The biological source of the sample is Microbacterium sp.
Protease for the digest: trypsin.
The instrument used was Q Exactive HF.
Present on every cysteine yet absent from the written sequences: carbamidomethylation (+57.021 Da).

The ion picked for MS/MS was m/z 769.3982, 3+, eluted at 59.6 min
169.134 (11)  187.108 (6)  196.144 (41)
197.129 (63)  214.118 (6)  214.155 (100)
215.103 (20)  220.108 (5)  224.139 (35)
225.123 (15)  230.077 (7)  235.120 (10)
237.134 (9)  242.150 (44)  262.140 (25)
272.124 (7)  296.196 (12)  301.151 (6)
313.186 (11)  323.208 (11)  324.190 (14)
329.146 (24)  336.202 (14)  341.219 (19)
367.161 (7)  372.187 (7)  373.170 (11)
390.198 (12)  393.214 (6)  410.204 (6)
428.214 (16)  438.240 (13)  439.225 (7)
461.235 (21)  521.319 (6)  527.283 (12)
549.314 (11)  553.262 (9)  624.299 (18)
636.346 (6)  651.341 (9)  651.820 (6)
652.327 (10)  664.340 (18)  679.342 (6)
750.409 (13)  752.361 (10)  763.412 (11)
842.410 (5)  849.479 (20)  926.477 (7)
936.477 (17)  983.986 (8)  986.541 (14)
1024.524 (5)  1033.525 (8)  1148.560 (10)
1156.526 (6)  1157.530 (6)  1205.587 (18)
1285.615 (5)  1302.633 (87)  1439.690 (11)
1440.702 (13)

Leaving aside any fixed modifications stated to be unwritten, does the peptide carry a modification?
No modification to report.

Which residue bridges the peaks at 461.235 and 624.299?
With a residue mass of 163.063, tyrosine (Y) matches the gap of 163.064.

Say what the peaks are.
y2 +DK (262.140), y3 +Q (390.198), y4 +A (461.235), y5 +Y (624.299), y6 +Q (752.361), y8 +AL (936.477), y10 +PD (1148.560), y11 +G (1205.587), y12 +P (1302.633), y12^2 (651.820), y13 +H (1439.690), b2 +QL (242.150), b3 +V (341.219), y3-18 (372.187), y3-17 (373.170), y12-17 (1285.615), b2-18 (224.139), b2-17 (225.123), b3-18 (323.208), b3-17 (324.190), b6-17 (553.262), b7-18 (651.341), b7-17 (652.327), b8-18 (750.409), b9-18 (849.479), b10-18 (986.541), a2 (214.155), VD-28 internal (187.108), GGV internal (214.118), VD internal (215.103), DGG internal (230.077), HP internal (235.120), VH internal (237.134), VDG internal (272.124), ALQ internal (313.186), VDGG internal (329.146), VVH internal (336.202), PGPD internal (367.161), DALQ internal (428.214), y13 isotope (1440.702)

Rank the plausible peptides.
QLVDGGVVVHPGPDALQYAQDK, 0.99

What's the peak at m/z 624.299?
m/z 624.299 is assigned as y5, that is, the last 5 residues (YAQDK), charge 1+.

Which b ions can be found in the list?
b2 and b3.